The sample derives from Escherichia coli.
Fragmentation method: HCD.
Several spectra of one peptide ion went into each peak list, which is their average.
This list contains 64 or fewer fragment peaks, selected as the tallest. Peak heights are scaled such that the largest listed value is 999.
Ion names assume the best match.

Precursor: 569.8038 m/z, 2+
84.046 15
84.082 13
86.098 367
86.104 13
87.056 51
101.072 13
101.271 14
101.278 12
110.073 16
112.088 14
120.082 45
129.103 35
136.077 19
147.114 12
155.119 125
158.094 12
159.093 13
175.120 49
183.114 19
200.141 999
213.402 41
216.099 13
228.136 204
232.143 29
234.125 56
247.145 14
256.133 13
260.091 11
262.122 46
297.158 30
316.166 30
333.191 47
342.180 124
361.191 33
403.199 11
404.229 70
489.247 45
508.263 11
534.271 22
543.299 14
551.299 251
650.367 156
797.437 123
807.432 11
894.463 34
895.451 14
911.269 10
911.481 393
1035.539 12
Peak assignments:
| m/z | ion |
|---|---|
| 86.10 | L/I immonium |
| 87.06 | a1 |
| 112.09 | R-NH3 immonium |
| 120.08 | F immonium |
| 158.09 | y1-NH3 |
| 175.12 | y1 |
| 200.14 | a2 |
| 228.14 | b2 |
| 232.14 | y2 |
| 234.13 | internal NF-CO |
| 247.15 | internal FV |
| 262.12 | internal NF |
| 316.17 | y3-NH3 |
| 333.19 | y3 |
| 342.18 | b3 |
| 361.19 | internal NFV |
| 404.23 | y4 |
| 489.25 | b4 |
| 508.26 | internal NFVF |
| 534.27 | y5-NH3 |
| 551.30 | y5 |
| 650.37 | y6 |
| 797.44 | y7 |
| 894.46 | y8-NH3 |
| 911.48 | y8 |
Assignment: [Carbamidomethyl]-GINFVFATGR
Certainty: confident, 99%
Mods: carbamidomethylation on the N-terminus; Formula: C52H79N15O14; Bond coverage: 8 of 9; Protein's organism: Escherichia coli; Residues the ladder does not order: G1-I2